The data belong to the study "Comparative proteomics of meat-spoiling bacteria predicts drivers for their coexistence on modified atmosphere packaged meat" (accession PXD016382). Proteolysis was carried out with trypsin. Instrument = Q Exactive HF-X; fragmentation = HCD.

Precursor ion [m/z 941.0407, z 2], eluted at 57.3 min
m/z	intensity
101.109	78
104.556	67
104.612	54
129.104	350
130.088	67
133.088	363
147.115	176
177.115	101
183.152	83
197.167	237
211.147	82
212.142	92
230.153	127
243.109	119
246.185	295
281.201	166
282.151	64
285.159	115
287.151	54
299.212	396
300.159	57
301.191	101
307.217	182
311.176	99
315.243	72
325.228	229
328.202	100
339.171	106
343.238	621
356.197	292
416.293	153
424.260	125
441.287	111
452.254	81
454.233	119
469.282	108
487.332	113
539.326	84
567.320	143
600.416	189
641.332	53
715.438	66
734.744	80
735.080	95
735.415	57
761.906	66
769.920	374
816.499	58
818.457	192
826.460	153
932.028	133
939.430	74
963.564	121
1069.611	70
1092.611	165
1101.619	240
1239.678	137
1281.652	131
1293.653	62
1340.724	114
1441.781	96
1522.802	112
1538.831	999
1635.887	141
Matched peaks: 101.109 -> a1; 129.104 -> y1-H2O; 130.088 -> y1-NH3; 147.115 -> y1; 183.152 -> internal-IP-CO; 211.147 -> internal-IP; 212.142 -> b2-H2O; 230.153 -> b2; 246.185 -> y2; 282.151 -> internal-PTT-H2O; 300.159 -> internal-PTT; 315.243 -> a3; 325.228 -> b3-H2O; 343.238 -> b3; 416.293 -> y4; 487.332 -> y5; 600.416 -> y6; 641.332 -> b11 2+; 715.438 -> y7; 761.906 -> b14 2+; 769.920 -> y14 2+; 816.499 -> y8; 826.460 -> y15 2+; 932.028 -> precursor-H2O 2+; 963.564 -> y9; 1092.611 -> y10; 1239.678 -> y11; 1281.652 -> b11; 1340.724 -> y12; 1441.781 -> y13; 1522.802 -> b14; 1538.831 -> y14; 1635.887 -> b15
Leading candidate: KTIPTTFEFTDIAGIVK
Confidence in the match: probable, 90%
Also possible: -
Explained intensity: 58% | Backbone bonds with an ion: 15 of 16 | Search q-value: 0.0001 | Protein: Ribosome-binding ATPase YchF (ychF, A0A2R8A441) | Protein positions: 62-78 | Organism: Carnobacterium divergens | Observed mass: 1880.067 Da | Order taken from the database: K1-T2